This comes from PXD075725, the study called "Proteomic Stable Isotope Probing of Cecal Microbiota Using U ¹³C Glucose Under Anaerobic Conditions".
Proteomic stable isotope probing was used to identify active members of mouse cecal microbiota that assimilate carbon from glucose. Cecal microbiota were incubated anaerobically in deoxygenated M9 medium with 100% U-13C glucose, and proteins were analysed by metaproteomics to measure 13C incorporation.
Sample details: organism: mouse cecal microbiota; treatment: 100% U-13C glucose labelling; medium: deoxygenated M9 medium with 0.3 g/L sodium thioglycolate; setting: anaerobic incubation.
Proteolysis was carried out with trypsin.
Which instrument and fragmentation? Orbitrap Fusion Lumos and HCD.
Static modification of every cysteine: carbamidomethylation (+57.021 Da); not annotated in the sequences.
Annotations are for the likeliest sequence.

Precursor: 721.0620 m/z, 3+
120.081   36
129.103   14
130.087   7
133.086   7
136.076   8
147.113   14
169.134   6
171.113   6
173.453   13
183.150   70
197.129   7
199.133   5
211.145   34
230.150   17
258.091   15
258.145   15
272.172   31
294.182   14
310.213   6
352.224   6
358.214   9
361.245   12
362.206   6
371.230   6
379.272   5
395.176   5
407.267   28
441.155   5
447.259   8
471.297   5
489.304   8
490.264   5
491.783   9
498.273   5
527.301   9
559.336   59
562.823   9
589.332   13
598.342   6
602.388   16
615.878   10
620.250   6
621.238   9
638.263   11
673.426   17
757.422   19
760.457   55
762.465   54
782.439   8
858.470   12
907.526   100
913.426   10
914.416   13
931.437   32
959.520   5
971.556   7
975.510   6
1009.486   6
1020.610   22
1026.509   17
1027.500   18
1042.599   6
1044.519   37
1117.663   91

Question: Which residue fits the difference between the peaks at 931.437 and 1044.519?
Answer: Spacing 113.082 -> leucine or isoleucine (L/I), residue mass 113.084.

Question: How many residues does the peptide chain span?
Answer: It contains 20 residues.

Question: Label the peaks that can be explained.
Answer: 120.08 is F immonium, 129.10 is y1-H2O, 130.09 is y1-NH3, 147.11 is y1, 169.13 is PV-CO internal, 183.15 is LP-CO internal, 197.13 is PV internal, 211.15 is LP internal, 258.09 is b3-H2O, 294.18 is PPV internal, 310.21 is PVL internal, 358.21 is PIF internal, 361.25 is y3, 407.27 is PPVL internal, 471.30 is y4-H2O, 489.30 is y4, 559.34 is y10²⁺, 602.39 is y5, 615.88 is y11²⁺, 620.25 is b6-H2O, 621.24 is b6-NH3, 638.26 is b6, 673.43 is y6, 760.46 is y7, 762.47 is y14²⁺, 907.53 is y8, 913.43 is b9-H2O, 914.42 is b9-NH3, 931.44 is b9, 1020.61 is y9, 1026.51 is b10-H2O, 1027.50 is b10-NH3, 1044.52 is b10, 1117.66 is y10

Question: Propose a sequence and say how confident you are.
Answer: GSMFNTPPVLPIFSALQTLK
Assignment confidence: very high
Close rivals: n/a
Likely interfering peptide: IANIQEILPLLEQVVQSGAK (3+, m/z 721.75): 362.21 is y4, 490.26 is y5, 589.33 is y6, 782.44 is b7